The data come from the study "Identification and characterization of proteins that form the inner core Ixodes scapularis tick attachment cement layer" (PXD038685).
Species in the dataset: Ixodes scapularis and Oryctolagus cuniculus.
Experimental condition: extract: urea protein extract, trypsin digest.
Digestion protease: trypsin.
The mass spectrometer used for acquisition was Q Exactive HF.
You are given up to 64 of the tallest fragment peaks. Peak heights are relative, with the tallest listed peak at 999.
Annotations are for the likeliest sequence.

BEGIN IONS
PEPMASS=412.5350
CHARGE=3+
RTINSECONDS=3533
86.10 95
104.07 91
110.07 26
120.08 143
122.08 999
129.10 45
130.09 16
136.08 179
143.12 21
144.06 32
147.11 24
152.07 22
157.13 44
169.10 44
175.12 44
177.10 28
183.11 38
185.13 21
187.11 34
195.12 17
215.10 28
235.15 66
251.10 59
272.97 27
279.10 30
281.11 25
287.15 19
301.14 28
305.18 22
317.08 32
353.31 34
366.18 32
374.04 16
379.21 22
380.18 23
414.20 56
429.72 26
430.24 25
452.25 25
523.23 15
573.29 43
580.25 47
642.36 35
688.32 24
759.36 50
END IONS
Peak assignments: 175.12 [y_1] | 379.21 [y_3] | 573.29 [y_5] | 287.15 [y_5++] | 688.32 [y_6] | 759.36 [y_7] | 380.18 [y_7++] | 429.72 [y_8++] | 215.10 [b_2] | 187.11 [a_2] | 110.07 [Imm-H] | 120.08 [Imm-F] | 136.08 [Imm-Y]
Possible sequences: {"VDYVADGHGFR": "very high"}
Molecular formula: C55H78N16O17; Theoretical neutral mass: 1234.5731 Da; Precursor error: +8.1 ppm; Cleavages seen: 7 of 10; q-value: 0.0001; Protein: Cuticle protein, putative (IscW_ISCW016307, B7P5Q2); Taxon: Ixodes scapularis; Observed mass: 1234.583 Da